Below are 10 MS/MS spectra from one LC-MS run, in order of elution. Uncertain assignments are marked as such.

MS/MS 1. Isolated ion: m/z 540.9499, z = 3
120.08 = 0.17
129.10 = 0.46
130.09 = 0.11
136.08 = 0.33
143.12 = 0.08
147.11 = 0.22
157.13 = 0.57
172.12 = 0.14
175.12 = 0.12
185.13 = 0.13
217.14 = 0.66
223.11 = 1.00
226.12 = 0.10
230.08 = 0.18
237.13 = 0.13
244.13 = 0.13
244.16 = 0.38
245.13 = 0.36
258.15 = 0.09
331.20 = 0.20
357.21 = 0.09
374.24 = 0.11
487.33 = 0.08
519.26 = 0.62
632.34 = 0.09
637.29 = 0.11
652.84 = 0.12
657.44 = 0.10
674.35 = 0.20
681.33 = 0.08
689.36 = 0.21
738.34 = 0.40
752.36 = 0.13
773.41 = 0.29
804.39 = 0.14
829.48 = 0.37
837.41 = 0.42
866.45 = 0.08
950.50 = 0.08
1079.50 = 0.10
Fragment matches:
  147.11 y1
  244.16 y2
  331.20 y3
  519.26 y5
  632.34 y6
  689.36 y7
  804.39 y8
  1079.50 y11
  185.13 b2
  129.10 y1-H2O
  130.09 y1-NH3
  223.11 y4-NH3++
  157.13 a2
  244.13 int(DK)
  357.21 int(IDK)
Suggested sequence: AIDKITSSDGLGMSPK at M+1, 99%
Calculated monoisotopic mass: 1618.8236 Da; Cleavages seen: 9 of 15; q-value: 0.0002; Protein match: Probable dual-specificity RNA methyltransferase RlmN (rlmN, A0A1H4JH68); Residues: 178-193; Order not shown by the fragments: A1-I2, D3-I5, T6-S8, G12-M13

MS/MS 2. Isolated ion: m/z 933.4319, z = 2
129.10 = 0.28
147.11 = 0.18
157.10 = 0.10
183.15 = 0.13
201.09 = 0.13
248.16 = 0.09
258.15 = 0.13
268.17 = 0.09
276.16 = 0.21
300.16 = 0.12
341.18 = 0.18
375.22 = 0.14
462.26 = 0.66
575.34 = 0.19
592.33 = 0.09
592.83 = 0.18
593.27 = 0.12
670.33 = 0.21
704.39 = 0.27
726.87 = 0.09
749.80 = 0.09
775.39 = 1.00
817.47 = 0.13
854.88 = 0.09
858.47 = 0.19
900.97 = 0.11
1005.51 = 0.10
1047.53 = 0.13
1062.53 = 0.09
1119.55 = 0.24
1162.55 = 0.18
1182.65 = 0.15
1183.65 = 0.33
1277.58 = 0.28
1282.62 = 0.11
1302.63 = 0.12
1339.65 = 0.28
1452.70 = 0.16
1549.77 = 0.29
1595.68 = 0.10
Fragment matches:
  147.11 y1
  276.16 y2
  375.22 y3
  462.26 y4
  575.34 y5
  704.39 y6
  817.47 y7
  1047.53 y9
  1162.55 y10
  1277.58 y11
  1595.68 y14
  854.88 y15++
  157.10 b2
  258.15 y2-H2O
  129.10 a2
Suggested sequence: GVLGNM(ox)DDDDIEISVEK at M+1, 99%
Calculated monoisotopic mass: 1863.8408 Da; Cleavages seen: 12 of 16; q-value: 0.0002; Order not shown by the fragments: G1-V2, G4-M6

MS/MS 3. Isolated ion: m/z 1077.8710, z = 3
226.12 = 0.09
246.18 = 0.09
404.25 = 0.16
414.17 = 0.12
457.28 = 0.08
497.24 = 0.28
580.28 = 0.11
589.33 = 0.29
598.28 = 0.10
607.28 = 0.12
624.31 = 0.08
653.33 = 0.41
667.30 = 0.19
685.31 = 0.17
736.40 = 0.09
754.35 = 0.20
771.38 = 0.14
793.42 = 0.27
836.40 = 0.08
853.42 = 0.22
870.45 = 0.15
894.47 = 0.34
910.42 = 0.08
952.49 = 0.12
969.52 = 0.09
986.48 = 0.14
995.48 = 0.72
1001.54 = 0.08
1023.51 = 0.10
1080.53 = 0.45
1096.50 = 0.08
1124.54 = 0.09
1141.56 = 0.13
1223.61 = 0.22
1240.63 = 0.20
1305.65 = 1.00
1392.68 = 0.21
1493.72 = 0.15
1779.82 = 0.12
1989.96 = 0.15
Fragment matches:
  246.18 y2
  404.25 y4
  589.33 y6
  736.40 y7
  793.42 y8
  894.47 y9
  1023.51 y10
  1080.53 y11
  1305.65 y13
  653.33 y13++
  1392.68 y14
  1493.72 y15
  1779.82 y19
  1989.96 y21
  995.48 y21++
  414.17 b4
  624.31 b6
  771.38 b7
  870.45 b8
  969.52 b9
  1141.56 b11
  1240.63 b12
  986.48 y21-H2O++
  607.28 b6-NH3
  754.35 b7-NH3
  853.42 b8-NH3
  952.49 b9-NH3
  1124.54 b11-NH3
  1223.61 b12-NH3
  226.12 int(PQ)
  457.28 int(PLFV)
  497.24 int(PLGGGD)
Suggested sequence: ANNNPLFVVDGVPLGGGDTSPQGETGFGQSAVK at M+2, 99%
Calculated monoisotopic mass: 3228.5687 Da; Cleavages seen: 19 of 32; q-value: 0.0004; Order not shown by the fragments: A1-N4, P5-L6, D10-G11, P13-L14, G15-D18, P21-Q22, G28-Q29, S30-A31, V32-K33

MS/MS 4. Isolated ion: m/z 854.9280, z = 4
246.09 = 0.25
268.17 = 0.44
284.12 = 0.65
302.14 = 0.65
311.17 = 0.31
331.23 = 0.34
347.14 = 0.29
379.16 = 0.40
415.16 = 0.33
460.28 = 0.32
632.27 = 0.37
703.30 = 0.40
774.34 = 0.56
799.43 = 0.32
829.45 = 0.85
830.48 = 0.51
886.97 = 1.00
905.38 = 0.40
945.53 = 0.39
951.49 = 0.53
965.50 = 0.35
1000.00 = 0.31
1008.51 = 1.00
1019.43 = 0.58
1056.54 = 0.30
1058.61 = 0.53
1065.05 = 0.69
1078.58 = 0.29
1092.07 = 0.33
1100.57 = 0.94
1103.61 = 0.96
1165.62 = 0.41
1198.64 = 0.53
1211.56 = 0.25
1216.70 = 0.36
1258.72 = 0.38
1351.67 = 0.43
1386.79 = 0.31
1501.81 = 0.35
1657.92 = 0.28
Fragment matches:
  331.23 y3
  460.28 y4
  945.53 y8
  1058.61 y9
  1258.72 y11
  1386.79 y12
  1501.81 y13
  1657.92 y15
  829.45 y15++
  886.97 y16++
  951.49 y17++
  1008.51 y18++
  1065.05 y19++
  1100.57 y20++
  1198.64 y22++
  799.43 y22+++
  302.14 b3
  632.27 b6
  774.34 b8
  905.38 b9
  1019.43 b10
  1000.00 y18-NH3++
  1056.54 y19-NH3++
  1092.07 y20-NH3++
  284.12 b3-H2O
  415.16 b4-H2O
  246.09 int(MN)
  268.17 int(PVA)
  311.17 int(NPV)
  347.14 int(SMQ)
Suggested sequence: DVSMQAAAMNPVALNEN(deam)GVDQTVIDKEIEIAK at M+2, 90%
Calculated monoisotopic mass: 3413.6694 Da; Cleavages seen: 18 of 31; Order not shown by the fragments: D1-S3, M4-A6, P11-V12, G18-V19, T22-V23, D25-I28, I30-K32

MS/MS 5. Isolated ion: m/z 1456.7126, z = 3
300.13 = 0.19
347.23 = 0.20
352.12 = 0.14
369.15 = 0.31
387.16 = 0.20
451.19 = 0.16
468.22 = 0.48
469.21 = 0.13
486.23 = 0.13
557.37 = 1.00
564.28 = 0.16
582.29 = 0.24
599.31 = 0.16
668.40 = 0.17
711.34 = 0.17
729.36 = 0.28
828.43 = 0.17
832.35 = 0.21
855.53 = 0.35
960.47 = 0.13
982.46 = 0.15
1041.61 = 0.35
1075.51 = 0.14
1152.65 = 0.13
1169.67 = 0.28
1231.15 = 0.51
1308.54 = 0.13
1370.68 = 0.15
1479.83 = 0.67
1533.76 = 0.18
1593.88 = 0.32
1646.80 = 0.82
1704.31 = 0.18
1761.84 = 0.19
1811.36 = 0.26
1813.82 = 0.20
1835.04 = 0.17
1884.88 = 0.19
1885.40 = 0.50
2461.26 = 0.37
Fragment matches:
  347.23 y3
  557.37 y5
  855.53 y8
  1041.61 y9
  1169.67 y10
  1479.83 y13
  1593.88 y14
  1835.04 y16
  2461.26 y21
  1231.15 y21++
  1533.76 y27++
  1646.80 y29++
  1704.31 y30++
  1761.84 y31++
  1811.36 y32++
  1884.88 y33++
  300.13 b3
  387.16 b4
  486.23 b5
  599.31 b6
  960.47 b9
  1075.51 b10
  668.40 y6-NH3
  1152.65 y10-NH3
  369.15 b4-H2O
  468.22 b5-H2O
  469.21 b5-NH3
  582.29 b6-NH3
  729.36 b7-NH3
  828.43 b8-NH3
  1885.40 y33++ isotope
Suggested sequence: NQGSVLFVDDPEGGNVYDPEREDQINPNVQWGLQPIISK at M+1, 90%
Calculated monoisotopic mass: 4366.1142 Da; Cleavages seen: 18 of 38; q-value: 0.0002; Order not shown by the fragments: N1-G3, P11-E12, G13-D18, P19-D23, Q24-I25, P27-V29, G32-Q34, P35-I36, I37-K39

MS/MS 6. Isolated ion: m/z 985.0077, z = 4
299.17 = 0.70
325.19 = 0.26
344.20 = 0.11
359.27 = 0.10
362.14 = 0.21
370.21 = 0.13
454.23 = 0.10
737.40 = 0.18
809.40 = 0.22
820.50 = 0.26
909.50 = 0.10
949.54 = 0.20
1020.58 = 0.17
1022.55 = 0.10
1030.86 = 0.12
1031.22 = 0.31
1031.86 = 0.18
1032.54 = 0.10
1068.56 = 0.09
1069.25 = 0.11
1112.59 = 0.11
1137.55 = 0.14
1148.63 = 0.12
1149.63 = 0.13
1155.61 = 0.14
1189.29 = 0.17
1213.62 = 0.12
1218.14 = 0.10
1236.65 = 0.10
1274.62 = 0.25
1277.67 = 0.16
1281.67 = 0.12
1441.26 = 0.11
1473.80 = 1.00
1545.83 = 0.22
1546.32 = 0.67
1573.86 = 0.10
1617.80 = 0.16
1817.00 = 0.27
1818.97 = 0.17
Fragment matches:
  359.27 y3
  820.50 y7
  949.54 y8
  1020.58 y9
  1148.63 y10
  1277.67 y11
  1473.80 y13
  737.40 y13++
  1817.00 y16
  1030.86 y27+++
  1068.56 y28+++
  299.17 b3
  370.21 b4
  454.23 b5-NH3
  344.20 int(PFV)
  362.14 int(TEM)
  1149.63 y10 isotope
Suggested sequence: LNAATEMLPLSMTHWGNIHPFVPVEQAEGYQIVLK at M+3, 75% / LNAATEMLPLSMTHWGN(deam)IHPFVPVEQAEGYQIVLK at M+2, 15%
A deamidated peptide is hard to tell from a heavier isotope of the unmodified one.

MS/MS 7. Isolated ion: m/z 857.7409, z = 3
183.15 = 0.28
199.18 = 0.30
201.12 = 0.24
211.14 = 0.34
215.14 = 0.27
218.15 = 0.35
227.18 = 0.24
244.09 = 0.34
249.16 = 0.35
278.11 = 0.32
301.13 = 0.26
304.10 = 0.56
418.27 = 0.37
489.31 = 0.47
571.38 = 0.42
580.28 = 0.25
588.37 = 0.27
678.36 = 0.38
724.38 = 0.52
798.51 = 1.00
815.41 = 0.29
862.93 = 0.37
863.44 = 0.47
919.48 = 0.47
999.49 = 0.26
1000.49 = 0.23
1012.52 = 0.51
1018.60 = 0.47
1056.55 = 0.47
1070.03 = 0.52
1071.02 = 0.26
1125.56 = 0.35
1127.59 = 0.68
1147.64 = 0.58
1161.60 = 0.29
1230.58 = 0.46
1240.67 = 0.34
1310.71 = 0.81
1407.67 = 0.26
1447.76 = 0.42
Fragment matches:
  218.15 y2
  418.27 y4
  489.31 y5
  588.37 y6
  798.51 y8
  1018.60 y10
  1147.64 y11
  1310.71 y12
  1447.76 y13
  724.38 y13++
  862.93 y15++
  919.48 y16++
  1012.52 y17++
  1070.03 y18++
  304.10 b3
  201.12 y2-NH3
  1125.56 y19-NH3++
  183.15 int(PL-CO)
  211.14 int(PL)
  244.09 int(QD)
  278.11 int(NY)
  301.13 int(YH)
  863.44 y15++ isotope
Suggested sequence: DGMQDWINYHYEGYPLVASLAK at M+1, 99%
Calculated monoisotopic mass: 2569.1948 Da; Cleavages seen: 14 of 21; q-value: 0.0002; Order not shown by the fragments: D1-M3, N8-Y9, G13-Y14, P15-L16, S19-L20, A21-K22

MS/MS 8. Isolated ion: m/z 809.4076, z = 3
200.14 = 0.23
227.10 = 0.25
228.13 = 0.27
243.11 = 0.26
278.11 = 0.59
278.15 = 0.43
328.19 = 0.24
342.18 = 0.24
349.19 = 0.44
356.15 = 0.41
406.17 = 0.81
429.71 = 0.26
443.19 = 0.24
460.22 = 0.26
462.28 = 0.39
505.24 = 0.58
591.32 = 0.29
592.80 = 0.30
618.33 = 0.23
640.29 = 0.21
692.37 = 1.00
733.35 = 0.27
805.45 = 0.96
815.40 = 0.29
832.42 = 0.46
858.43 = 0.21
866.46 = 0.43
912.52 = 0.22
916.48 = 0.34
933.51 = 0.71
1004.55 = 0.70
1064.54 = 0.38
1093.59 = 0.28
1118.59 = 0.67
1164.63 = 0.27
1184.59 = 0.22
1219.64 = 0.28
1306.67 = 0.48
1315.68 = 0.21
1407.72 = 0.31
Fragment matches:
  278.15 y2
  349.19 y3
  462.28 y4
  591.32 y5
  692.37 y6
  805.45 y7
  933.51 y8
  1004.55 y9
  1118.59 y10
  1219.64 y11
  1306.67 y12
  1407.72 y13
  278.11 b2
  406.17 b3
  505.24 b4
  618.33 b5
  733.35 b6
  832.42 b7
  916.48 y8-NH3
  815.40 b7-NH3
  200.14 int(QV-CO)
  228.13 int(QV)
  243.11 int(NQ)
  328.19 int(VID)
  342.18 int(NQV)
Suggested sequence: YNQVIDVWTSTNAQLTELAMK at M+1, 99%
Calculated monoisotopic mass: 2424.1995 Da; Cleavages seen: 18 of 20; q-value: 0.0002; Order not shown by the fragments: Y1-N2, M20-K21

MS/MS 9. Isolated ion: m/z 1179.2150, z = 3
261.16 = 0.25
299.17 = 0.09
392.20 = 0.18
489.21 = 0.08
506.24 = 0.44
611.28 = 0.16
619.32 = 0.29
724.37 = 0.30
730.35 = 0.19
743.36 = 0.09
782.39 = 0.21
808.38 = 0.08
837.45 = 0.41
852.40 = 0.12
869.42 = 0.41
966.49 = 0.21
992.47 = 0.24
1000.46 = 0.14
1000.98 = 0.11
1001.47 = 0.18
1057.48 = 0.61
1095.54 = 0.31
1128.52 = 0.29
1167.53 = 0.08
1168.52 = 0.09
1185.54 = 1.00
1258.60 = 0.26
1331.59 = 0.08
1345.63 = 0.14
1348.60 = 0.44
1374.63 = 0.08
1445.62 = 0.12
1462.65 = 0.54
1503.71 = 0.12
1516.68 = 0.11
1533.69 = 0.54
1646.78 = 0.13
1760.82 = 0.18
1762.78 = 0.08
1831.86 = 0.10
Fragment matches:
  261.16 y2
  392.20 y3
  506.24 y4
  619.32 y5
  782.39 y6
  869.42 y7
  1000.46 y8
  1057.48 y9
  1128.52 y10
  1185.54 y11
  1348.60 y12
  1462.65 y13
  1533.69 y14
  1646.78 y15
  1760.82 y16
  1831.86 y17
  611.28 b5
  724.37 b6
  837.45 b7
  966.49 b8
  1095.54 b9
  1258.60 b10
  1345.63 b11
  1503.71 b13
  852.40 b15++
  1001.47 b18++
  489.21 y4-NH3
  1167.53 y11-H2O
  1168.52 y11-NH3
  1445.62 y13-NH3
  992.47 b18-H2O++
  299.17 int(ANL)
Suggested sequence: YGFKDIIEEYSGTQ(deam)AANLANYGAGMSYLNMNK at M+1, 70% / YGFKDIIEEYSGTQAANLANYGAGMSYLNMNK at M+2, 20%
A deamidated peptide is hard to tell from a heavier isotope of the unmodified one.

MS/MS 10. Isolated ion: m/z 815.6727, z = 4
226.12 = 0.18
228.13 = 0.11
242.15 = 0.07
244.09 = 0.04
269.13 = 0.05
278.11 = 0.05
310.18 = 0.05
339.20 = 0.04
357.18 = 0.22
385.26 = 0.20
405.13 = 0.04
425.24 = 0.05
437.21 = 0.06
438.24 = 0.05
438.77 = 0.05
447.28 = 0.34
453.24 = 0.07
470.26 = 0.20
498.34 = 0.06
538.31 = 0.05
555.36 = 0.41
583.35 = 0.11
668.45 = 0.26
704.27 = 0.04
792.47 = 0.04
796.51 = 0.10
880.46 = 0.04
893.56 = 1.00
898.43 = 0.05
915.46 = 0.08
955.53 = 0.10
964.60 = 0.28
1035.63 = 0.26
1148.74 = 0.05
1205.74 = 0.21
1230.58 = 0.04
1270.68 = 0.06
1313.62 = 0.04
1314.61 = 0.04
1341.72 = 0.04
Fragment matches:
  385.26 y3
  498.34 y4
  555.36 y5
  668.45 y6
  796.51 y7
  893.56 y8
  447.28 y8++
  964.60 y9
  1035.63 y10
  1205.74 y12
  228.13 b2
  357.18 b3
  470.26 b4
  583.35 b5
  915.46 b8
  1230.58 b10
  438.77 y8-NH3++
  955.53 y19-H2O++
  453.24 b4-NH3
  898.43 b8-NH3
  1313.62 b11-H2O
  1314.61 b11-NH3
  226.12 int(PQ)
  242.15 int(QI)
  244.09 int(NE)
  278.11 int(YN)
  339.20 int(PQI)
Suggested sequence: LNELISNMWETMYNASGVGLAAPQIGLPIR at M+1, 95%
Calculated monoisotopic mass: 3257.6577 Da; Cleavages seen: 15 of 29; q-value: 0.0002; Order not shown by the fragments: L1-N2, S6-M8, W9-E10, T11-V18, G19-L20, P28-R30

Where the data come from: Taxon: Maribacter sp. MAR_2009_72. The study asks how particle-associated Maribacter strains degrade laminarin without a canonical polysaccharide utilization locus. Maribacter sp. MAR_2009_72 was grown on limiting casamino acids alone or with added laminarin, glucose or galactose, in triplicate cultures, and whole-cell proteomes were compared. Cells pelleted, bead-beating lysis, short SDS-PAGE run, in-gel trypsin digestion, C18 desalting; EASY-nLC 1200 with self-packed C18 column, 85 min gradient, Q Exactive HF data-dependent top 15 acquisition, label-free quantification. The sample: strain: MAR_2009_72 (DSM 29384); material: cells; medium: HaHa_100V with 0.3 g/L casamino acids; treatment: galactose; dose: 2 g/L; time: harvest at OD600 0.25. Enzymatic digestion was performed using trypsin. Measured on Q Exactive HF (HCD).